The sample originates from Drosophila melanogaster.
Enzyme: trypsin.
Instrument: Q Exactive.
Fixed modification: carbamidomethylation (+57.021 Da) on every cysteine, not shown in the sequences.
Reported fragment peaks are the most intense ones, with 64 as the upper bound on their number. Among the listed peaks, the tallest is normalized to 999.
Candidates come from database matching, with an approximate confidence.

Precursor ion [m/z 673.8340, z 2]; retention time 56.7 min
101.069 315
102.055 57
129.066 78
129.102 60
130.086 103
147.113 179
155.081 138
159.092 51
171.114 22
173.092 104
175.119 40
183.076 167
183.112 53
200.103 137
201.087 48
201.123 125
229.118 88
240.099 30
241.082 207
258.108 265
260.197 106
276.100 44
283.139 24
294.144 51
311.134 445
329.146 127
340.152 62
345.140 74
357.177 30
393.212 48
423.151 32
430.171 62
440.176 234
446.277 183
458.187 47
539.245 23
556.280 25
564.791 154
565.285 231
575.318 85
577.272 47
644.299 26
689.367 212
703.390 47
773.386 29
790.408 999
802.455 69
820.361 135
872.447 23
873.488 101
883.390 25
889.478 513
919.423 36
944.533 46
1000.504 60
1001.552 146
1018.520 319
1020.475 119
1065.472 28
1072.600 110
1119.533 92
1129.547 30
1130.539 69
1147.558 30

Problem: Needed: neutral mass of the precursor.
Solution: It comes to 1345.653 Da, via (m/z − 1.00728) × 2.

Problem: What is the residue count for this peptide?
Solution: Its length is 11 residues.

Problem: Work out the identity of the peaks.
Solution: y1 (147.113) | y2 (260.197) | y3 (446.277) | y4 (575.318) | y5 (689.367) | y6 (790.408) | y7 (889.478) | y8 (1018.520) | b2 (201.087) | b3 (329.146) | b4 (458.187) | y1-18 (129.102) | y1-17 (130.086) | y6-17 (773.386) | y7-17 (872.447) | y8-18 (1000.504) | y9-17 (1129.547) | y9-18^2 (564.791) | y9-17^2 (565.285) | b2-18 (183.076) | b3-18 (311.134) | b4-18 (440.176) | b5-18 (539.245) | a1 (102.055) | a2 (173.092) | internal-VT-18 (183.112) | internal-AQ (200.103) | internal-VT (201.123) | internal-EV (229.118) | internal-QE-18 (240.099) | internal-QE (258.108) | internal-TNE (345.140) | internal-QEV (357.177) | internal-NEW (430.171) | immonium W (159.092)

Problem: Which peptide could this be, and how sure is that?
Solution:
#1 EAQEVTNEWLK (confident)
Likely interfering peptide: GAM[Oxidation]AGAAVCVGVLR, 2+, precursor 674.35. Ions: b2 (129.066) | y1 (175.119) | b3 (276.100) | y6 (703.390) | y7 (802.455) | y9 (944.533) | y10 (1001.552) | y11 (1072.600)